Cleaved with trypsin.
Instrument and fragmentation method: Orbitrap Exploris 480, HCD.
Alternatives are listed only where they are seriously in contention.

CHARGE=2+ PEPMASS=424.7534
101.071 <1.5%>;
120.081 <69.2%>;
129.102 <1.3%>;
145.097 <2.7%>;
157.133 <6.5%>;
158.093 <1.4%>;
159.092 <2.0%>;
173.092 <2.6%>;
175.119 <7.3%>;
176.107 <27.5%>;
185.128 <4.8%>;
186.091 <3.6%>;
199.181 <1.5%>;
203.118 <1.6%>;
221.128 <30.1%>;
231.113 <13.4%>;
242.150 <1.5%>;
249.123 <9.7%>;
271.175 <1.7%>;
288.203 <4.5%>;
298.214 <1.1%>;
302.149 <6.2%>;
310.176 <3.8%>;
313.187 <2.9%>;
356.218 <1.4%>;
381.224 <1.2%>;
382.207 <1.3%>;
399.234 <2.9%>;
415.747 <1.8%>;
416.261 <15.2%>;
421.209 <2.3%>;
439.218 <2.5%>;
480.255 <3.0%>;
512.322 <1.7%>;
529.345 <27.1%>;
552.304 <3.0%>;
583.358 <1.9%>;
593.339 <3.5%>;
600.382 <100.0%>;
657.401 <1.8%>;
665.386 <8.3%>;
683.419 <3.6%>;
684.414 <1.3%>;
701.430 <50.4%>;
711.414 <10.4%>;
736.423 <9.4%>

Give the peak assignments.
175.119 y1
288.203 y2
416.261 y3
529.345 y4
600.382 y5
701.430 y6
249.123 b2
158.093 y1-NH3
271.175 y2-NH3
399.234 y3-NH3
512.322 y4-NH3
583.358 y5-NH3
683.419 y6-H2O
231.113 b2-H2O
302.149 b3-H2O
221.128 a2
415.747 precursor-H2O^2+
145.097 internal TA-CO
157.133 internal AL-CO
173.092 internal TA
185.128 internal AL
242.150 internal LQ
313.187 internal ALQ
101.071 Q immonium
120.081 F immonium

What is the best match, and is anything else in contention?
FTALQLR [0.99]

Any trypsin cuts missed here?
No missed cleavages.

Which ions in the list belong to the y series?
y1, y2, y3, y4, y5 and y6.